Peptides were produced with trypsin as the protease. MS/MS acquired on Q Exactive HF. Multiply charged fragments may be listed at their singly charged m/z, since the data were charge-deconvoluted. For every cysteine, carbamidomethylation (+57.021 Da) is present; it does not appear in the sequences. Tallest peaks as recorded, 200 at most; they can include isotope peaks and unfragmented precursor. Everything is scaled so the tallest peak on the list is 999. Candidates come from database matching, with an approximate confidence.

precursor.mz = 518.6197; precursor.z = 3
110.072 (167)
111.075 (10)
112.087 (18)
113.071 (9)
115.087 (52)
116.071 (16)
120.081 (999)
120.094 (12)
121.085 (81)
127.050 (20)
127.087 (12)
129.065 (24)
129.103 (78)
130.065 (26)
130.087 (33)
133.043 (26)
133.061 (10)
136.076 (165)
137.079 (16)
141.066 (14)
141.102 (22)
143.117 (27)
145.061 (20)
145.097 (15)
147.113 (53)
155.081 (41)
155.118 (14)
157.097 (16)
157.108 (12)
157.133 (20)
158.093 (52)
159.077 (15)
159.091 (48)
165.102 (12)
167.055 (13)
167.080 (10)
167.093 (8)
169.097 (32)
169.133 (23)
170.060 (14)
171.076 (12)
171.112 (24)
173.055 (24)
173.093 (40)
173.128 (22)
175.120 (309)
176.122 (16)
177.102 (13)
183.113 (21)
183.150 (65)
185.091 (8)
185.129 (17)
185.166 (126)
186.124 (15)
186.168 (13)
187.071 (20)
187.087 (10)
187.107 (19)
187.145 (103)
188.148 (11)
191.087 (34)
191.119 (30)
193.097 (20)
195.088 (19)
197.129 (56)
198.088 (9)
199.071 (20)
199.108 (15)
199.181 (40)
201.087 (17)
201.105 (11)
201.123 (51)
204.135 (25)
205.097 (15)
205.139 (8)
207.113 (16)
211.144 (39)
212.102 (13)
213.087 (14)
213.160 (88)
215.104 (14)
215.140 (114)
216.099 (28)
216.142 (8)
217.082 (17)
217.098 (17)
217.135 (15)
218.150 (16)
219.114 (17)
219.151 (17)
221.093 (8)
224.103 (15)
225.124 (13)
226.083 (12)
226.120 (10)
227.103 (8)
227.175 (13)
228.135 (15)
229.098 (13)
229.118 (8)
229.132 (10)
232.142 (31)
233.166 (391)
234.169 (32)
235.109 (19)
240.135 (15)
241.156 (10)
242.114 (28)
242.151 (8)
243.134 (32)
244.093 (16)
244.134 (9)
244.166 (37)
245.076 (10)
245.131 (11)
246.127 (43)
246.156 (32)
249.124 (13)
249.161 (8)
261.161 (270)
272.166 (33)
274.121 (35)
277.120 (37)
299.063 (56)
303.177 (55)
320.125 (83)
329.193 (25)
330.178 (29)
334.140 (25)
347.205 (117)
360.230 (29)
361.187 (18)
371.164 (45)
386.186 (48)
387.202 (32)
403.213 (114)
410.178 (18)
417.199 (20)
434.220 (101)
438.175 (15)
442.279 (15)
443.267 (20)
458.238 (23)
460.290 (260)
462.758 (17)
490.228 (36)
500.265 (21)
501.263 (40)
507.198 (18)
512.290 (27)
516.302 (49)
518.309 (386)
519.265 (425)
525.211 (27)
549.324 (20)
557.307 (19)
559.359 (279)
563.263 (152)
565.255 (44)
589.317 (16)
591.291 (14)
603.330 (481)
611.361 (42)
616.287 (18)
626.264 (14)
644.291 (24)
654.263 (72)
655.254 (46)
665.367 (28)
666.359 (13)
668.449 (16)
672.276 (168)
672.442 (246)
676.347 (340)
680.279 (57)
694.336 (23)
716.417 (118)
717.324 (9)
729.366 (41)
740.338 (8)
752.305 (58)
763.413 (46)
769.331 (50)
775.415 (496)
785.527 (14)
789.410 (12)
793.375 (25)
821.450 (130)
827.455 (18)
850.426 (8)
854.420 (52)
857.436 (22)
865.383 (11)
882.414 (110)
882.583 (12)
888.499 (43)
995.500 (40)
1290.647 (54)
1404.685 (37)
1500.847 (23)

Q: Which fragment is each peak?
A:
175.120,y1+ +R
246.156,y2+ +A
347.205,y3+ +T
460.290,y4+ +L
559.359,y5+ +V
672.442,y6+ +L
785.527,y7+ +I
882.583,y8+ +P
244.093,b2+ +NE
438.175,b4+ +GH
525.211,b5+ +S
672.276,b6+ +F
769.331,b7+ +P
882.414,b8+ +I
995.500,b9+ +L
157.108,y1-H2O+
158.093,y1-NH3+
229.132,y2-NH3+
329.193,y3-H2O+
330.178,y3-NH3+
165.102,y3-H2O++
442.279,y4-H2O+
443.267,y4-NH3+
226.083,b2-H2O+
507.198,b5-H2O+
654.263,b6-H2O+
655.254,b6-NH3+
752.305,b7-NH3+
865.383,b8-NH3+
216.099,a2+
410.178,a4+
854.420,a8+
110.072,immonium H
112.087,immonium R-NH3
120.081,immonium F
111.075,immonium H M+1
121.085,immonium F M+1
176.122,y1+ M+1

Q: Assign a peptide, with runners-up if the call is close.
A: NEGHSFPILVLTAR
How sure: 0.99

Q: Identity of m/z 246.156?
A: The ion at m/z 246.156 is y2+, corresponding to the last 2 residues (AR), charge 1+.

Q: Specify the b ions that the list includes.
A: b2, b4, b5, b6, b7, b8 and b9.